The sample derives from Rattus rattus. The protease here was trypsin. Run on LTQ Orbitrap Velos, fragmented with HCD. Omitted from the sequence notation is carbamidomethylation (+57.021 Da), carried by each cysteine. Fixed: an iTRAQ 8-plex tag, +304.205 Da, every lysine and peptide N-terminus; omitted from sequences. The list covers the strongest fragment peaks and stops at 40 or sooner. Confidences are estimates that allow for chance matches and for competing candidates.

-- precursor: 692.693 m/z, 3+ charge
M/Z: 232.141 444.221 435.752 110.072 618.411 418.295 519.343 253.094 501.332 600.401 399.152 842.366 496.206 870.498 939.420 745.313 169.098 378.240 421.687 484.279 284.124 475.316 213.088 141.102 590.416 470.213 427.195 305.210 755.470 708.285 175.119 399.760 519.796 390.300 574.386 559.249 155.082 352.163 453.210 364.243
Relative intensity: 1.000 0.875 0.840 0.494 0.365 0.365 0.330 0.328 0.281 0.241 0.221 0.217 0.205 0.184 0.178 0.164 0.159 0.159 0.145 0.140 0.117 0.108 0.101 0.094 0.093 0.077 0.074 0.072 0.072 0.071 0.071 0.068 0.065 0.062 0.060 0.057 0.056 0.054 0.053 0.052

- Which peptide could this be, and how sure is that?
  ITVHDPAVPPGEDPDGR
Estimated confidence: 99%
Next best: none

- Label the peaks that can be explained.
  110.07: immonium H, 141.10: int PA-28, 155.08: int PG, 169.10: int PA, 175.12: y1, 213.09: int DP, 232.14: y2, 253.09: int HD, 284.12: int DPA, 305.21: whole tag, 352.16: int VHD, 378.24: b4^2+, 390.30: a1, 399.15: int PGED, 418.30: b1, 421.69: y8^2+, 427.20: y4-17, 435.75: b5^2+, 444.22: y4, 453.21: int TVHD, 470.21: y9^2+, 484.28: b6^2+, 496.21: int PPGED, 501.33: b2-18, 519.34: b2, 519.80: b7^2+, 559.25: y5, 590.42: a3, 600.40: b3-18, 618.41: b3, 745.31: y7, 755.47: b4, 842.37: y8, 870.50: b5, 939.42: y9

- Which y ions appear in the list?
  y1, y2, y4, y5, y7, y8 and y9.